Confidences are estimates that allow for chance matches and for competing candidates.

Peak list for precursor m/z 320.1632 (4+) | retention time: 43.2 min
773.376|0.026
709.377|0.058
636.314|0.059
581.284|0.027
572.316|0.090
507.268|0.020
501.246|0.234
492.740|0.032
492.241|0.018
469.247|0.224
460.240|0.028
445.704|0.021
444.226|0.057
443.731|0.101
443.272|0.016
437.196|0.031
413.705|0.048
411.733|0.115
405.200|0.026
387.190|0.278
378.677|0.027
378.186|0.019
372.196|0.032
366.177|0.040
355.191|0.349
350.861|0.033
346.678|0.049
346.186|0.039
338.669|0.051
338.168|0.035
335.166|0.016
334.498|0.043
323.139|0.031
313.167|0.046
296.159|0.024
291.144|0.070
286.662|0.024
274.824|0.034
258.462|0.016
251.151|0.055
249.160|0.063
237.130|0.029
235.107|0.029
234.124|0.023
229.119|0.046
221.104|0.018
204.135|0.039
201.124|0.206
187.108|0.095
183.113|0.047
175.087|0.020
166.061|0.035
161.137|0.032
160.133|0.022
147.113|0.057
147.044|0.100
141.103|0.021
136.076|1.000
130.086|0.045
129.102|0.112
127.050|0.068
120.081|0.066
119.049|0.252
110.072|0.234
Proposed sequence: YLDIHERM(ox)GK (secure)
Modifications: oxidation on M8; Monoisotopic mass: 1276.6234 Da; From protein: Mitochondrial import inner membrane translocase subunit Tim10 (TIMM10, P62072); Residues: 58-67; Species: Homo sapiens; Observed mass: 1276.624 Da; Residues the ladder does not order: R7-M8
Explained peaks:
110.07,Imm-H
129.10,y1-18
130.09,y1-17
136.08,Imm-Y
147.11,y1
187.11,y2-17
201.12,int. LD-28
204.14,y2
229.12,int. LD
249.16,a2
251.15,int. IH
258.46,y6^3
296.16,y7^3
334.50,y8^3
355.19,y6-64^2
366.18,int. DIH
372.20,y9^3
378.19,y6-18^2
378.68,y6-17^2
387.19,y6^2
411.73,y7-64^2
443.27,y4-64
443.73,y7^2
469.25,y8-64^2
492.24,y8-18^2
501.25,y8^2
507.27,y4
572.32,y5-64
636.31,y5
709.38,y6-64
773.38,y6

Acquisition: Material from Homo sapiens was analysed. Recorded for this sample: method: Q Exactive, LC-MS/MS. Digestion of the proteins employed trypsin. Fragmentation method: HCD.